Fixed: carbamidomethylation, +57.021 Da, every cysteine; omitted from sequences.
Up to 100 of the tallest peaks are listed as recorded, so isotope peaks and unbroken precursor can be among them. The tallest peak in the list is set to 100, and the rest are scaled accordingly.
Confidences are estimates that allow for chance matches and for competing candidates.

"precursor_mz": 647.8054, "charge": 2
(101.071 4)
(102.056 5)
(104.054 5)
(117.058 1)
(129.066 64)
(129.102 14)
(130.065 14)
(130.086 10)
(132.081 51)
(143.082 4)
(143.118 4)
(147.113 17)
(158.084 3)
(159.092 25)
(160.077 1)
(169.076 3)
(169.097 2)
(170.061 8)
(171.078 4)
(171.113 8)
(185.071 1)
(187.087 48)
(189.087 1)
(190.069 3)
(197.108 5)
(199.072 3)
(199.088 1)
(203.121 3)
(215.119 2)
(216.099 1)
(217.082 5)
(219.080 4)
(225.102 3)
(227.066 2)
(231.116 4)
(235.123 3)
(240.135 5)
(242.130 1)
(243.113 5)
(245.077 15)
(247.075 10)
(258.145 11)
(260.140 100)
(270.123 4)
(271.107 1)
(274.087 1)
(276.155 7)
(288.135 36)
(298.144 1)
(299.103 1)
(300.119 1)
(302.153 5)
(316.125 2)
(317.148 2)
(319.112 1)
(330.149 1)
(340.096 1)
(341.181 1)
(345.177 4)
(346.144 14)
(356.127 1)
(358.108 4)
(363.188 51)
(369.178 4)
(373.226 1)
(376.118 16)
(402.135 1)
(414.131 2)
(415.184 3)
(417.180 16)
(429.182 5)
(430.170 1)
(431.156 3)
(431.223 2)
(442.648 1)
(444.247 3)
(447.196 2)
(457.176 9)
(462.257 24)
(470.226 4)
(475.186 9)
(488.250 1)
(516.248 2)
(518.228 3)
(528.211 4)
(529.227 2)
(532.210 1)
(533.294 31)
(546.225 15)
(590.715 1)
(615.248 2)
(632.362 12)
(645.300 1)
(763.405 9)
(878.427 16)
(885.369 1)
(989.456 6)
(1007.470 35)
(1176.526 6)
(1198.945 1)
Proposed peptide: TWEDMVAVSEK 99%
Formula: C56H87N13O20S
Calculated monoisotopic mass: 1293.5911 Da
Mass error: +4.0 ppm
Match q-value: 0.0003
Source protein: ABC transporter substrate-binding protein (HMPREF9195_00521, A0AA87NSU5)
Residues: 173-183
Order taken from the database: T1-W2
Ions assigned: immonium E 102.056, immonium M 104.054, y1-H2O 129.102, y1-NH3 130.086, internal VA-CO 143.118, y1 147.113, immonium W 159.092, internal VA 171.113, internal SE-CO 189.087, internal SE-H2O 199.072, internal MV-CO 203.121, internal SE 217.082, internal DM-CO 219.080, internal ED-H2O 227.066, internal MV 231.116, internal ED 245.077, internal DM 247.075, y2-H2O 258.145, a2 260.140, b2-H2O 270.123, y2 276.155, b2 288.135, internal MVA 302.153, y3-H2O 345.177, internal DMV 346.144, internal EDM-H2O 358.108, y3 363.188, internal EDM 376.118, b3 417.180, internal WED 431.156, y4-H2O 444.247, y4 462.257, internal EDMV 475.186, b4 532.210, y5 533.294, y6 632.362, y7 763.405, y8 878.427, y9-H2O 989.456, y9 1007.470, y10-NH3 1176.526

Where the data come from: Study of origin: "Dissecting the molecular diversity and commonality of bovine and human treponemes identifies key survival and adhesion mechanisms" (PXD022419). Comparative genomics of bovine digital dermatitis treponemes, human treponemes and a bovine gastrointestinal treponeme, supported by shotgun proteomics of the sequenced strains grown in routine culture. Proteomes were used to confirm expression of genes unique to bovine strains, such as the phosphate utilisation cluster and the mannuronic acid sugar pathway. The sample: material: cell pellet. For digestion, trypsin was used. Data acquired on Q Exactive.